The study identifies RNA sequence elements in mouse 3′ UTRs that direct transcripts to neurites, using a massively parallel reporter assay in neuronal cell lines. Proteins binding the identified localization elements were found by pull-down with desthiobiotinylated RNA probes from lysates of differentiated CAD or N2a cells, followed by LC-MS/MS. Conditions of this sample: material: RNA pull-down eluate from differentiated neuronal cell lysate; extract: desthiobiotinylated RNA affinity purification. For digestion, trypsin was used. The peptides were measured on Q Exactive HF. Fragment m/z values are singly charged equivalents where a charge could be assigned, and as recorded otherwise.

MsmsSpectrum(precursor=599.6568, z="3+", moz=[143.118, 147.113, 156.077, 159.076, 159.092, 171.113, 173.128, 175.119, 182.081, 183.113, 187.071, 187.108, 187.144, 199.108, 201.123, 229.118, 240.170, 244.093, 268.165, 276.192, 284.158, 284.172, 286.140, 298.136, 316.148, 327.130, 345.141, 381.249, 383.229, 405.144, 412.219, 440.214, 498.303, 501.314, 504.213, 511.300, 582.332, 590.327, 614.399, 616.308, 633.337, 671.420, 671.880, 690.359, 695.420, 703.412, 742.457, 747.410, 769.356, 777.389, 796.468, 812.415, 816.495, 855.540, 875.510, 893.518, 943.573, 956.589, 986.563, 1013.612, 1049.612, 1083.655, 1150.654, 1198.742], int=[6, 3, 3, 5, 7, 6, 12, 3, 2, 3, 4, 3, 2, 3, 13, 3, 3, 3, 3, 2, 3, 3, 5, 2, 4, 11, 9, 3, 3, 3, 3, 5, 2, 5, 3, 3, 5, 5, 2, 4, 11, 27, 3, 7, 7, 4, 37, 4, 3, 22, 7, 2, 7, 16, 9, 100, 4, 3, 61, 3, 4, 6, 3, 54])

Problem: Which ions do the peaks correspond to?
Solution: 147.113 -> y(1) +K, 284.172 -> y(2) +H, 511.300 -> y(4) +NL, 582.332 -> y(5) +A, 695.420 -> y(6) +L, 796.468 -> y(7) +T, 893.518 -> y(8) +P, 1049.612 -> y(10) +GV, 1150.654 -> y(11) +T, 201.123 -> b(2) +LS, 875.510 -> y(8)-H2O, 690.359 -> y(13)-NH3^2, 183.113 -> b(2)-H2O, 284.158 -> b(3)-H2O, 383.229 -> b(4)-H2O, 173.128 -> a(2), 316.148 -> TVD internal, 405.144 -> DMTG internal

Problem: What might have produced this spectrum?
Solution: LSTVDMTGVPTLANLHK
Match probability: 99%

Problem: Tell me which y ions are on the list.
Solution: y1, y2, y4, y5, y6, y7, y8, y10 and y11.

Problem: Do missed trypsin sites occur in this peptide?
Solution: No site was missed.

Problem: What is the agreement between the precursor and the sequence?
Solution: theoretical_mz=599.6573; error=-0.9 ppm.

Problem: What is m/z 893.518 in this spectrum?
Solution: m/z 893.518: y(8), the last 8 residues (PTLANLHK), charge 1+.